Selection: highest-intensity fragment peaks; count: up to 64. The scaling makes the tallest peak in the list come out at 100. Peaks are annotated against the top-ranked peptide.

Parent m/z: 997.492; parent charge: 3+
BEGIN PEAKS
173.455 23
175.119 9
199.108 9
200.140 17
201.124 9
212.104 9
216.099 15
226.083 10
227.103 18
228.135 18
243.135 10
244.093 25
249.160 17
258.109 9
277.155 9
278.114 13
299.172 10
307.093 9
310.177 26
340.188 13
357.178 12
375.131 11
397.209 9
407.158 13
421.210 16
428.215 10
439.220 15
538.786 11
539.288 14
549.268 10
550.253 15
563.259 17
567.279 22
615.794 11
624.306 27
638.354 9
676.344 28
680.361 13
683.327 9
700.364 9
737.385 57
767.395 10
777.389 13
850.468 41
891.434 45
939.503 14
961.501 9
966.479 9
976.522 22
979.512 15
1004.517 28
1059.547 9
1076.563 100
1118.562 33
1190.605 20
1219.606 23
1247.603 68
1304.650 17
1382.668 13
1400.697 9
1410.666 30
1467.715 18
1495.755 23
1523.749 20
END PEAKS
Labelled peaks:
| m/z | ion |
|---|---|
| 310.177 | y2 +YK |
| 439.220 | y3 +E |
| 567.279 | y4 +Q |
| 680.361 | y5 +L |
| 737.385 | y6 +G |
| 850.468 | y7 +L |
| 979.512 | y8 +E |
| 1076.563 | y9 +P |
| 538.786 | y9²⁺ |
| 1190.605 | y10 +N |
| 1304.650 | y11 +N |
| 1467.715 | y12 +Y |
| 563.259 | b4 |
| 676.344 | b5 +L |
| 777.389 | b6 +T |
| 891.434 | b7 +N |
| 1004.517 | b8 +L |
| 1118.562 | b9 +N |
| 1247.603 | b10 +E |
| 624.306 | b10²⁺ |
| 1410.666 | b11 +Y |
| 1523.749 | b12 +L |
| 421.210 | y3-H2O |
| 549.268 | y4-H2O |
| 550.253 | y4-NH3 |
| 961.501 | y8-H2O |
| 1059.547 | y9-NH3 |
| 615.794 | b10-NH3²⁺ |
| 976.522 | a8 |
| 1219.606 | a10 |
| 1382.668 | a11 |
| 1495.755 | a12 |
| 199.108 | internal-PE-CO |
| 200.140 | internal-NL-CO |
| 212.104 | internal-NP |
| 216.099 | internal-TN |
| 226.083 | internal-NE-H2O |
| 227.103 | internal-PE |
| 228.135 | internal-NL |
| 243.135 | internal-EL |
| 244.093 | internal-NE |
| 249.160 | internal-YL-CO |
| 258.109 | internal-QE |
| 277.155 | internal-YL |
| 278.114 | internal-YN |
| 299.172 | internal-GLQ |
| 340.188 | internal-PEL |
| 357.178 | internal-NEL |
| 397.209 | internal-PELG |
| 407.158 | internal-NEY |
| 428.215 | internal-GLQE |
| 638.354 | internal-PELGLQ |
| 539.288 | y9²⁺ isotope |
Candidate peptides:
  YRNELTNLNEYLYNNPELGLQEYK (confidence 99%)
Molecular formula: C134H200N34O44; Monoisotopic mass: 2989.4458 Da; Cleavages seen: 19 of 23; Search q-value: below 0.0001; Protein: Peptidase M20 domain-containing protein 2 (amaA, D5RD34)

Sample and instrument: This one is from Fusobacterium nucleatum subsp. nucleatum ATCC 23726. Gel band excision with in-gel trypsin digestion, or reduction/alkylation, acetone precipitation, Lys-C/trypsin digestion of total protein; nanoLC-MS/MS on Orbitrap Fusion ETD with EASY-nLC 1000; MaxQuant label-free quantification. Experimental condition: strain: ATCC 23726; material: cells; genome: NZ_CP028109.1. Digestion protease: trypsin. Instrument and fragmentation method: Orbitrap Fusion, HCD.